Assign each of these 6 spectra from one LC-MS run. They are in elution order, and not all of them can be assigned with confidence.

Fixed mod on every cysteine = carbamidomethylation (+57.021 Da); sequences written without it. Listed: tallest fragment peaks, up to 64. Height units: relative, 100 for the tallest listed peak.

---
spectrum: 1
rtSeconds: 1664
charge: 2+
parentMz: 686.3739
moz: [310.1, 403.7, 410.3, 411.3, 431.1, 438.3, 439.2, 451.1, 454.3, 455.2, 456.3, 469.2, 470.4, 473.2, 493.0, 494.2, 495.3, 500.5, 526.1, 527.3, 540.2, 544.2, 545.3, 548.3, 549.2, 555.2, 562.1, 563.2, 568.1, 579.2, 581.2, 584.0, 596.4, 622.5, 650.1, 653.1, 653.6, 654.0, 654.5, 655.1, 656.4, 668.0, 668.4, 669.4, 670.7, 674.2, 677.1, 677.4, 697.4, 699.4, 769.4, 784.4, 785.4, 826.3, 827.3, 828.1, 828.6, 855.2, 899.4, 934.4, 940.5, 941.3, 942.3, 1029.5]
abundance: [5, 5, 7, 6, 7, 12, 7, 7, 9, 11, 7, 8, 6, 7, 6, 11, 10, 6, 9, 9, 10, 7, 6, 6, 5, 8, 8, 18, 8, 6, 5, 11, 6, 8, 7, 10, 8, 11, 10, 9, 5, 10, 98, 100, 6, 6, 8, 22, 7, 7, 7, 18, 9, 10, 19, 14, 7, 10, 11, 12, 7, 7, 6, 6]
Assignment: no confident match

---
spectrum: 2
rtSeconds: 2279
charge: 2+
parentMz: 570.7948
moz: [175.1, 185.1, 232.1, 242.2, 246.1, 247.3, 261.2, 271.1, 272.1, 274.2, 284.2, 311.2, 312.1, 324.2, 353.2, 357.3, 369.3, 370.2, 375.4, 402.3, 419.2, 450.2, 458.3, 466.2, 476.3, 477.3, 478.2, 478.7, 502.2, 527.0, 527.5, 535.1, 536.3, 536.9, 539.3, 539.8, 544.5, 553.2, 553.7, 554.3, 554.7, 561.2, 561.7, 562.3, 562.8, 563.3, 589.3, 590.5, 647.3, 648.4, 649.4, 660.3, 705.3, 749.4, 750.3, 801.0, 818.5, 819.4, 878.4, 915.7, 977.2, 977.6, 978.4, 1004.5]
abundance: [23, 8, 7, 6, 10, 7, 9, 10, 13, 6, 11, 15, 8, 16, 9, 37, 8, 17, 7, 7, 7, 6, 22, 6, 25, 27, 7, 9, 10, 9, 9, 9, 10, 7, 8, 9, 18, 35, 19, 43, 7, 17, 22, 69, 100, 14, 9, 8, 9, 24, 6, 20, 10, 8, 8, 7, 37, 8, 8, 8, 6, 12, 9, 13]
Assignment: none found

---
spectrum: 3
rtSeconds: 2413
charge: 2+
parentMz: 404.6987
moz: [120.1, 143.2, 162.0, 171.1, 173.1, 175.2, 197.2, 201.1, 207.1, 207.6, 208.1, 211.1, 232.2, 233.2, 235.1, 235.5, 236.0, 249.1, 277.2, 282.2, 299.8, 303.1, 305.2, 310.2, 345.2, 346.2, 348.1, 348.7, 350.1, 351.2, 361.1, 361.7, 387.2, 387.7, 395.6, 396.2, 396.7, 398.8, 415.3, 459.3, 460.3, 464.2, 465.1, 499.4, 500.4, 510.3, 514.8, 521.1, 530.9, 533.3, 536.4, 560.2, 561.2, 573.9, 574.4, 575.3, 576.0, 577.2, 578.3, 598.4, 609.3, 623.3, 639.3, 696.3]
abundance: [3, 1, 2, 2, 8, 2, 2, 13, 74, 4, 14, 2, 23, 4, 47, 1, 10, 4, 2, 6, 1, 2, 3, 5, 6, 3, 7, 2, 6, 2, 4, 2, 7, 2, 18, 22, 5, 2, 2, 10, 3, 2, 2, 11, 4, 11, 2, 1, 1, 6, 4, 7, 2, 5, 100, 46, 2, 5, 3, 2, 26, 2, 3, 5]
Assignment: SFDNLGR 85%
Molecular formula: C34H53N11O12; Monoisotopic mass: 807.3875 Da; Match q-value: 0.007; Order not shown by the fragments: none
Peak annotations:
immonium F: 120.1
y1: 175.2
a2: 207.1
y2: 232.2
b2: 235.1
y3: 345.2
b3: 350.1
b3 M+1: 351.2
y6(2+): 361.1
precursor-18(2+): 395.6
y4: 459.3
y4 M+1: 460.3
b5-17: 560.2
b5-17 M+1: 561.2
y5: 574.4
y5 M+1: 575.3
b5: 577.2

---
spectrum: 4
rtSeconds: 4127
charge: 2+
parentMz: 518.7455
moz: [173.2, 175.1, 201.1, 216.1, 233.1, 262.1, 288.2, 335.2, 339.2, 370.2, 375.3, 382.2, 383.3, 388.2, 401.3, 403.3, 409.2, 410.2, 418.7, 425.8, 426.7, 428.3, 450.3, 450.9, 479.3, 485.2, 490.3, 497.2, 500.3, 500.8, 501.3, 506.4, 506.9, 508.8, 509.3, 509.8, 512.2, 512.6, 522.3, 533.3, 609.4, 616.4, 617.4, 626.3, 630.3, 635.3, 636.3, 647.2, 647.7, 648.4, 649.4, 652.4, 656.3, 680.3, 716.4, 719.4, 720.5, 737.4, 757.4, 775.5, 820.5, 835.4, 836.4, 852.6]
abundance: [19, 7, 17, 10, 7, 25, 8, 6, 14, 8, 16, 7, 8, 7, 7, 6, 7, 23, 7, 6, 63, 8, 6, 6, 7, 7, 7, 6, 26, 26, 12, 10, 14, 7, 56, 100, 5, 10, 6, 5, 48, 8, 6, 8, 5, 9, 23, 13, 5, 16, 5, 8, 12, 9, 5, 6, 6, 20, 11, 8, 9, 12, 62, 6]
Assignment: TVSLWDCR 85%
Molecular formula: C44H69N13O14S; Monoisotopic mass: 1035.4808 Da; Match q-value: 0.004; Order not shown by the fragments: T1-V2
Peak annotations:
a2: 173.2
y1: 175.1
b2: 201.1
b3: 288.2
y2: 335.2
y5(2+): 375.3
b4-18: 383.3
b4: 401.3
y6(2+): 418.7
y3: 450.3
precursor-18(2+): 509.8
y4: 636.3
y6: 836.4

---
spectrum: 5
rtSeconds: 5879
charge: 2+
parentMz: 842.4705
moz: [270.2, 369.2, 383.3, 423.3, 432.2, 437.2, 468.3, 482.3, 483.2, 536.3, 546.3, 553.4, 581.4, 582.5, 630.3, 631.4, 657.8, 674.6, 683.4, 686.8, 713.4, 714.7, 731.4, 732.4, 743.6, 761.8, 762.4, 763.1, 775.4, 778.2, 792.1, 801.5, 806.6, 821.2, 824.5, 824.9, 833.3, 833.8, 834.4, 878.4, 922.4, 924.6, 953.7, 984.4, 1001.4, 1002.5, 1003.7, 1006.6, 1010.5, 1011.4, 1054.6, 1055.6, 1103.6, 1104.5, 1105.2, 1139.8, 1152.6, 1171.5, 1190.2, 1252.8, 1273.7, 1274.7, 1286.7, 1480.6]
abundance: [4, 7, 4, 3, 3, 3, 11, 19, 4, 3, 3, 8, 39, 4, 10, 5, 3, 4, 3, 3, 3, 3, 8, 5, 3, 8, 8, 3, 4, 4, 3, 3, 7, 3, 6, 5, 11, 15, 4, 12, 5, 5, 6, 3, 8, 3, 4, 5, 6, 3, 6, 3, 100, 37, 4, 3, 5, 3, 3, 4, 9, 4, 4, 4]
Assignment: no peptide assigned

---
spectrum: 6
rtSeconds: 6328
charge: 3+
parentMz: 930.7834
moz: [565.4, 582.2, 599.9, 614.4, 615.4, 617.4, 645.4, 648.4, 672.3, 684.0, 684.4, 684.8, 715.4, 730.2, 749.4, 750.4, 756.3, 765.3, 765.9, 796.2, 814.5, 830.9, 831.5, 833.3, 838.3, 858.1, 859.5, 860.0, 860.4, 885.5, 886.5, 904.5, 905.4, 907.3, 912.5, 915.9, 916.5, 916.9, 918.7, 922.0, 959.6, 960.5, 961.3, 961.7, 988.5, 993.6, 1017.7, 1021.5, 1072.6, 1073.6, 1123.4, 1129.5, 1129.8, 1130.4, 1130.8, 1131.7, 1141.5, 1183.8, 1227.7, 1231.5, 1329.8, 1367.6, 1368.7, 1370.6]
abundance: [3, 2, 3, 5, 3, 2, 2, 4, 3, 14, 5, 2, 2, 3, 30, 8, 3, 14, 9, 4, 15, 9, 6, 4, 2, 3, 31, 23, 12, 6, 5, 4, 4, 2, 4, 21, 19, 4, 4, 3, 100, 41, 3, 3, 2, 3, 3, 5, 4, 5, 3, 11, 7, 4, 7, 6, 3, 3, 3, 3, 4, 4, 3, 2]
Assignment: AAMM[Oxidation]GITGM[Oxidation]VVHESLTGNPVFPIGESL 20% or AAM[Oxidation]MGITGM[Oxidation]VVHESLTGNPVFPIGESL 20%
Peak annotations, assuming the first:
b8: 749.4
b8 M+1: 750.4
b16(2+): 831.5
b17(2+): 859.5
y19(2+): 1021.5
y10: 1072.6
y11: 1129.5
b12: 1231.5

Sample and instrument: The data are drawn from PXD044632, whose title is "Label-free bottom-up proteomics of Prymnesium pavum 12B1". The sample comes from Prymnesium parvum. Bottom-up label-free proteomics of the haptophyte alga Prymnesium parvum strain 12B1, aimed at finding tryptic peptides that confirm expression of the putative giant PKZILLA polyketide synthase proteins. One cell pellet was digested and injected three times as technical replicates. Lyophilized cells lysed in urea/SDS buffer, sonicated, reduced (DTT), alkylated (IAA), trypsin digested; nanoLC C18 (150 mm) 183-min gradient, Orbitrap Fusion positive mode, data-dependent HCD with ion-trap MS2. Recorded for this sample: strain: 12B1; material: lyophilized cell pellet; extract: tryptic peptides (urea/SDS lysate). Peptides were produced with trypsin as the protease. The mass spectrometer used was Orbitrap Fusion, with CID as the fragmentation method. Fragments were measured at unit resolution, so match them within 0.5 m/z.